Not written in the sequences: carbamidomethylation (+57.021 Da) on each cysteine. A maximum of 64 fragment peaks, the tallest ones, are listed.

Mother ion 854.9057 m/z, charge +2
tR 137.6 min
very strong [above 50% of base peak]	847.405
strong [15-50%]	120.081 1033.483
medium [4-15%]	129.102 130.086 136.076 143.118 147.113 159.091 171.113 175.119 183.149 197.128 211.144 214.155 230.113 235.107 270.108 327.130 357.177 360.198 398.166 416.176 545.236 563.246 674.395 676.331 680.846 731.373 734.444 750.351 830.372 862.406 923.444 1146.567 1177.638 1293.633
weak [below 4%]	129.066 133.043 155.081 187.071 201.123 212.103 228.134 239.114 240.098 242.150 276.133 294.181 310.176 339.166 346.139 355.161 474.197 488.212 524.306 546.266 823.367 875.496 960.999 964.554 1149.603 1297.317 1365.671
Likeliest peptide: DATGAFLWPGFGENAR, confident, 99%
Elemental formula: C78H109N21O23 | Theoretical neutral mass: 1707.8005 Da | Precursor error: -2.1 ppm | Backbone bonds with an ion: 9 of 15 | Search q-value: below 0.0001 | Source protein: phosphoenolpyruvate carboxykinase (GTP) (pck2, A0A8C4DW15) | Location: 550-565 | Order not fixed by the main ion series: D1-A2, T3-A5, G10-F11, G12-E13, N14-A15
Fragment ions:
mz,ion
120.081,imm. F
129.066,int. GA
155.081,int. PG
159.091,imm. W
175.119,y1
187.071,b2
212.103,int. ATG-H2O
230.113,int. ATG
270.108,b3-H2O
276.133,int. GAF
327.130,b4-H2O
360.198,y3
398.166,b5-H2O
416.176,b5
488.212,int. PGFGE
545.236,b6-H2O
546.266,y5
563.246,b6
676.331,b7
750.351,y7
830.372,y8-NH3
847.405,y8
862.406,b8
1033.483,y9
1146.567,y10
1293.633,y11

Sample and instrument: Organism of origin: Dicentrarchus labrax. Enzyme: trypsin. MS used: Q Exactive.